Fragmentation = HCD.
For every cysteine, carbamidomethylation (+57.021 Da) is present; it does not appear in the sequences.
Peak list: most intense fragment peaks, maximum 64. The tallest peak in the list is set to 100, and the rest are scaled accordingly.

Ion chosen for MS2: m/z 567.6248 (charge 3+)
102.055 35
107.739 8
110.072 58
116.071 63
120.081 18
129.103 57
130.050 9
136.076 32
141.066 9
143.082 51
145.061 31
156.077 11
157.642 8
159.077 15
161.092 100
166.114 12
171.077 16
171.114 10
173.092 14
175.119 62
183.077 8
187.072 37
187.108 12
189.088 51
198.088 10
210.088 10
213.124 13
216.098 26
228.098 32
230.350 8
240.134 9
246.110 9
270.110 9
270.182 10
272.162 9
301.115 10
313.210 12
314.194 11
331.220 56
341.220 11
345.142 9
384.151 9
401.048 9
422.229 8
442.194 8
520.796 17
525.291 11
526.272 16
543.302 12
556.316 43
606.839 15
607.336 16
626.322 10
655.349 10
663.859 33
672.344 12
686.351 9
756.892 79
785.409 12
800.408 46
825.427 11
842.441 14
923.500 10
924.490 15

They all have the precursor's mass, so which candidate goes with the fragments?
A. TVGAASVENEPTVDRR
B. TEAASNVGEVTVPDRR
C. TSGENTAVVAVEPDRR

C: TSGENTAVVAVEPDRR.

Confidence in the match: 99%
Fragment annotation: 102.055 = imm E; 145.061 = int(SG); 159.077 = int(GE-CO); 161.092 = a(2); 166.114 = y(2)++; 171.077 = b(2)-H2O; 171.114 = int(AV); 173.092 = int(TA); 175.119 = y(1); 187.072 = int(GE); 189.088 = b(2); 198.088 = int(NT-H2O); 216.098 = int(NT); 228.098 = b(3)-H2O; 246.110 = b(3); 270.182 = int(AVV); 272.162 = int(TAV); 301.115 = int(GEN); 313.210 = y(2)-H2O; 314.194 = y(2)-NH3; 331.220 = y(2); 341.220 = int(AVVA); 345.142 = int(ENT); 520.796 = y(9)++; 525.291 = y(4)-H2O; 526.272 = y(4)-NH3; 543.302 = y(4); 556.316 = y(10)++; 606.839 = y(11)++; 607.336 = y(11)++ M+1; 655.349 = y(12)-NH3++; 663.859 = y(12)++; 672.344 = y(5); 756.892 = y(14)++; 800.408 = y(15)++; 825.427 = y(7)-NH3; 842.441 = y(7); 923.500 = y(8)-H2O; 924.490 = y(8)-NH3